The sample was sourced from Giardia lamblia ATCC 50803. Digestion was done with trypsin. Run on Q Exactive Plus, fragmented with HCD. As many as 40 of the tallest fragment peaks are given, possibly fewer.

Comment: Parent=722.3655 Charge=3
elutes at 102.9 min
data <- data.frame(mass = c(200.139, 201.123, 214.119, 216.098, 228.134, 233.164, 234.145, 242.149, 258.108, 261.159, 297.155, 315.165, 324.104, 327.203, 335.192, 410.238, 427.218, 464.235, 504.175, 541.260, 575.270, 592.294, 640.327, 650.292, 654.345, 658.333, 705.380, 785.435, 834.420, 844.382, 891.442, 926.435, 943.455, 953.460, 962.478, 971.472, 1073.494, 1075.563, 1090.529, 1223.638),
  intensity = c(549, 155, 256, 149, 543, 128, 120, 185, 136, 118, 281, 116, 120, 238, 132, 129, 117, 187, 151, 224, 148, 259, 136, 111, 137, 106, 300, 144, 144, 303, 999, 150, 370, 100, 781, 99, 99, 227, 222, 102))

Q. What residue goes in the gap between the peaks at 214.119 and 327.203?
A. The spacing of 113.084 matches leucine or isoleucine (L/I), whose residue mass is 113.084.

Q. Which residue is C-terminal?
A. Lysine, symbol K.

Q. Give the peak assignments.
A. internal-NL-28 = 200.139 | b2 = 214.119 | internal-NL = 228.134 | internal-FL-28 = 233.164 | y2 = 234.145 | internal-IQ = 242.149 | internal-QE = 258.108 | internal-FL = 261.159 | b3 = 327.203 | y3 = 335.192 | y4 = 464.235 | internal-C(+57.02)DEV = 504.175 | y5-17 = 575.270 | y5 = 592.294 | y6 = 705.380 | y7 = 834.420 | b7 = 844.382 | y8 = 891.442 | b8-17 = 926.435 | b8 = 943.455 | y9 = 962.478 | b9-17 = 1073.494 | y10 = 1075.563 | b9 = 1090.529

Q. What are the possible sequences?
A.
1. VNLIC(+57.02)DEVFLAGEIQETSK [almost certain]

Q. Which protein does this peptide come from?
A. AP complex subunit sigma (GL50803_005328, E2RTT5, Giardia intestinalis), residues 110 to 128.

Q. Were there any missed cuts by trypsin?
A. No missed sites.

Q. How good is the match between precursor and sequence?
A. The computed m/z is 722.3647; the error is therefore +1.1 ppm.